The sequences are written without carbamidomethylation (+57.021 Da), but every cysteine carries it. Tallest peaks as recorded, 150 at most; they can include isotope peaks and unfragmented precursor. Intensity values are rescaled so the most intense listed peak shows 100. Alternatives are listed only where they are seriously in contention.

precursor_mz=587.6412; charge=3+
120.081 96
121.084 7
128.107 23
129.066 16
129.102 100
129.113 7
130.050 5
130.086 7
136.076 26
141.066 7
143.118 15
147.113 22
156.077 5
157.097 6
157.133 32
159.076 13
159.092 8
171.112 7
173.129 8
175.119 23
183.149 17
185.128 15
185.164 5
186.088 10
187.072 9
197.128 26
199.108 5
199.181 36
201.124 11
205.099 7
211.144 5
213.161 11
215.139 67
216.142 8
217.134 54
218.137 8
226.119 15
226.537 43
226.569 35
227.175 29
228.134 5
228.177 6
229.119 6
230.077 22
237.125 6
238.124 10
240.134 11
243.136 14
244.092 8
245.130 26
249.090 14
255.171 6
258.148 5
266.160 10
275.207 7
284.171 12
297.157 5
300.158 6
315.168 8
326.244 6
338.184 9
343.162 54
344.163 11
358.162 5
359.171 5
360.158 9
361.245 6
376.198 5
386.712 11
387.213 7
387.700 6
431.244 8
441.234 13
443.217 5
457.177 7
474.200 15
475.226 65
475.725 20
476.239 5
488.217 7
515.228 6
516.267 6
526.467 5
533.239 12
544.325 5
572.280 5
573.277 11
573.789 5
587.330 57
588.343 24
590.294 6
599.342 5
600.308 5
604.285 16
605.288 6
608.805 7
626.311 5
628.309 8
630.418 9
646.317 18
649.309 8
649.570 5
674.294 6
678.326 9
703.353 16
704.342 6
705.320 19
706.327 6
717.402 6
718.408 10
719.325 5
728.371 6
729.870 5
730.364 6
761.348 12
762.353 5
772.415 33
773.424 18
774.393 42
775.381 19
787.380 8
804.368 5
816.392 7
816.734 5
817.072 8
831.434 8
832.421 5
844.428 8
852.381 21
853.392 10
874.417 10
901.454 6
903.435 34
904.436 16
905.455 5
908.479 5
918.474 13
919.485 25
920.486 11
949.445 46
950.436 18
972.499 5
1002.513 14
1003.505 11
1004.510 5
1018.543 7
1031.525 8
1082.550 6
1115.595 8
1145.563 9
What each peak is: y1 +K (147.113), y2 +H (284.171), y3 +F (431.244), y4 +L (544.325), y5^2 +M (338.184), y6 +P (772.415), y6^2 (386.712), y7 +E (901.454), y8 +T (1002.513), y9 +L (1115.595), b2 +M[Oxidation]T (249.090), b5 +VGQ (533.239), b6 +I (646.317), y1-H2O (129.102), y1-NH3 (130.086), y2-H2O (266.160), b5-H2O (515.228), b6-H2O (628.309), imm F (120.081), imm F M+1 (121.084), y6^2 M+1 (387.213), y6 M+1 (773.424)
Proposed sequence: M[Oxidation]TVGQILTEPMLFHK
Conf.: 99%
Runners-up: n/a
Modifications: oxidation on M1
Molecular formula: C79H129N19O22S2
Calculated mass: 1759.9001 Da
Explained intensity: 20%
Bonds covered: 11 of 14
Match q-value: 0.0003
Protein's organism: Fervidobacterium pennivorans
Measured neutral mass: 1759.902 Da
Order not fixed by the main ion series: M1-T2, V3-Q5

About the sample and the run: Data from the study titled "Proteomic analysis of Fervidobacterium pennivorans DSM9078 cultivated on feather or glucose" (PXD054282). This sample is of Fervidobacterium pennivorans DSM 9078 origin. Sample conditions: strain: DSM 9078; genome: CP003260. The protease here was trypsin. Analysis was carried out on Orbitrap Exploris 480.